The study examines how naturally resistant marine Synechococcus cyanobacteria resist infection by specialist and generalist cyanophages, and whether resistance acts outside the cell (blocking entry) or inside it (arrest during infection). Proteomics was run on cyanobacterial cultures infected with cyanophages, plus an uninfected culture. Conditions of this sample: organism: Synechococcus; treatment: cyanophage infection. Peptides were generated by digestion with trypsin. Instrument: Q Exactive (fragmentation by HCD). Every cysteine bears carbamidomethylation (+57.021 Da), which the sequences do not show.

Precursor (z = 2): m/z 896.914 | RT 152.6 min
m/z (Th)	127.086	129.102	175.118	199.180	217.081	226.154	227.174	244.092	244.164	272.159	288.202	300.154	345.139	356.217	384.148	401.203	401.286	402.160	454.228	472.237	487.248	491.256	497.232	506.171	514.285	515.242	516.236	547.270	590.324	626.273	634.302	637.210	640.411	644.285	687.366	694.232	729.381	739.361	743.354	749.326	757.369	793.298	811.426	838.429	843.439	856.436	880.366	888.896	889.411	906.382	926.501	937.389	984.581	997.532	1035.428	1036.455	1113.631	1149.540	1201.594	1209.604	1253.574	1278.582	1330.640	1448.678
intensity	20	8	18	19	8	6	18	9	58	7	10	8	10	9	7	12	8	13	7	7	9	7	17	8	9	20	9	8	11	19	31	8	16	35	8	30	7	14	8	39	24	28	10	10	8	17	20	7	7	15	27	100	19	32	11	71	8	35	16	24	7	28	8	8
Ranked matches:
1) GADTGLEIVGMN[+0.9840]STSDPK (confidence 99%)
PTMs: deamidation on N12; Matched intensity: 59%; Cleavages seen: 12 of 17; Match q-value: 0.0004
Identified fragments:
244.164  y(2) +PK
547.270  y(5) +TSD
634.302  y(6) +S
749.326  y(7) +N[+0.9840]
880.366  y(8) +M
937.389  y(9) +G
1036.455  y(10) +V
1149.540  y(11) +I
1278.582  y(12) +E
1448.678  y(14) +GL
244.092  b(3) +GAD
345.139  b(4) +T
402.160  b(5) +G
515.242  b(6) +L
644.285  b(7) +E
757.369  b(8) +I
856.436  b(9) +V
129.102  y(1)-H2O
226.154  y(2)-H2O
384.148  b(5)-H2O
497.232  b(6)-H2O
626.273  b(7)-H2O
739.361  b(8)-H2O
838.429  b(9)-H2O
487.248  a(6)
217.081  int DT
272.159  int TGL
300.154  int GLE
356.217  int LEI
401.203  int TGLE